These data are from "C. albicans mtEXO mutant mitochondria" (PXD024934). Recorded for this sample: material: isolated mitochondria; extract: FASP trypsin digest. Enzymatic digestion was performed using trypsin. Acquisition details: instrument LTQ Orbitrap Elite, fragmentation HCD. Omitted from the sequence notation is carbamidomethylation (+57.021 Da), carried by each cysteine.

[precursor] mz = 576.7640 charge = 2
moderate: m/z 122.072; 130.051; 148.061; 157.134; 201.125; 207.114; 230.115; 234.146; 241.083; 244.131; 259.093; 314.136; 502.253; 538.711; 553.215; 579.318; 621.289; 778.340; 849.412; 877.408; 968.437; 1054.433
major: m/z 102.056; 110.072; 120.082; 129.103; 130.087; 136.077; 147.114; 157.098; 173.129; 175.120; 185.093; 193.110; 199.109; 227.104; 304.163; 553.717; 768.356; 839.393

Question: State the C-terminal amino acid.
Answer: R = arginine.

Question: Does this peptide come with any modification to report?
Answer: No modifications to list.

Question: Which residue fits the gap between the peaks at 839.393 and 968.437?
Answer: Subtraction gives 129.044, which matches the residue mass of glutamate (E) (129.043).

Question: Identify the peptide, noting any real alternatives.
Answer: SPEAFTTDER [99%]

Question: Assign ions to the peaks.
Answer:
175.120	y1
304.163	y2
621.289	y5
768.356	y6
839.393	y7
968.437	y8
185.093	b2
314.136	b3
157.098	a2
102.056	imm E
120.082	imm F

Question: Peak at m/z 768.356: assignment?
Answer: The identity of the m/z 768.356 peak is y6: the last 6 residues (FTTDER), charge 1+.

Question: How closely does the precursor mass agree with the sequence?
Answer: Compared with the calculated m/z (576.7620), the error amounts to +3.4 ppm.

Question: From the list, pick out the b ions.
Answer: b2 and b3.

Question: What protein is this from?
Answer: Importin N-terminal domain-containing protein (CAALFM_C700340CA, A0A1D8PQJ7), residues 208 to 217.